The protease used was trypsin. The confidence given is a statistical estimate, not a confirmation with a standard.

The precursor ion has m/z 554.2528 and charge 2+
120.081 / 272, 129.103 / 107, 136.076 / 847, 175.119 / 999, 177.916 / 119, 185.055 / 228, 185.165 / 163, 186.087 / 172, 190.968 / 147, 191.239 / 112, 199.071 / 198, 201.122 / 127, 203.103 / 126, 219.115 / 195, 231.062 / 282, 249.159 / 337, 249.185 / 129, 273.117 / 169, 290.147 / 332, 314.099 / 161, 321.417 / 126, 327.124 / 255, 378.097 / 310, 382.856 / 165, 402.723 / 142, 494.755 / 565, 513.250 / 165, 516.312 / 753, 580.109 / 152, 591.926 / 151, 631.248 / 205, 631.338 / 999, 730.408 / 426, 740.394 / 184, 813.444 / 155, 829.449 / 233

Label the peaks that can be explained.
y1 +R (175.119), y2 +D (290.147), y4 +LI (516.312), y5 +D (631.338), y6 +V (730.408), b2 +DD (231.062), b3 +M(ox) (378.097), y2-NH3 (273.117), y7-CH4SO (813.444), b3-CH4SO (314.099)

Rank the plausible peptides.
{"DDM(ox)VDLIDR": 0.99}

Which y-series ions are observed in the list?
y1, y2, y4, y5 and y6.

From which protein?
Calponin-homology (CH) domain-containing protein (PTSG_08956, F2ULS9, Salpingoeca rosetta), residues 1674 to 1682.

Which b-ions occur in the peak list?
b2 and b3.